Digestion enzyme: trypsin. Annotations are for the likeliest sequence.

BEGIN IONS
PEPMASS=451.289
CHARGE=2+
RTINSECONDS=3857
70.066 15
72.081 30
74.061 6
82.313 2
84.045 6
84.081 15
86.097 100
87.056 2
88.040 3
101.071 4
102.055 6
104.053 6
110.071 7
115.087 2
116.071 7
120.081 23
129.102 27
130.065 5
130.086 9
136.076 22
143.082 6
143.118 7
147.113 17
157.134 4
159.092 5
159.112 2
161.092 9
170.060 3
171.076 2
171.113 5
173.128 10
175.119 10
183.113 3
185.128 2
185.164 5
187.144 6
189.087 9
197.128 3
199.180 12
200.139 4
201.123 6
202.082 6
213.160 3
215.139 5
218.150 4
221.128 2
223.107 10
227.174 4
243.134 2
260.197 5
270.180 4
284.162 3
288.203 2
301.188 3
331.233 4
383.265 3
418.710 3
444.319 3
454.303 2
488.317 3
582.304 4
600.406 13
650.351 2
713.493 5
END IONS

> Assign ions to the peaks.
y1 147.113
y2 218.150
y3 331.233
y4 444.319
y6 600.406
y7 713.493
b2 189.087
y1-H2O 129.102
y1-NH3 130.086
y2-H2O 200.139
y2-NH3 201.123
b2-H2O 171.076
b3-H2O 284.162
a2 161.092
int IG-CO 143.118
int LA-CO 157.134
int IG 171.113
int LA 185.128
int VI-CO 185.164
int TI-CO 187.144
int TI-H2O 197.128
int IL-CO 199.180
int VI 213.160
int TI 215.139
int IL 227.174
int IGV 270.180
int IGVI 383.265
imm. V 72.081
imm. T 74.061
imm. K-NH3 84.081
imm. L/I 86.097

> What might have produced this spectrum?
STIGVILAK 99%

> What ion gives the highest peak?
m/z: 86.097 | Ion: imm. L/I | Description: the immonium ion of leucine or isoleucine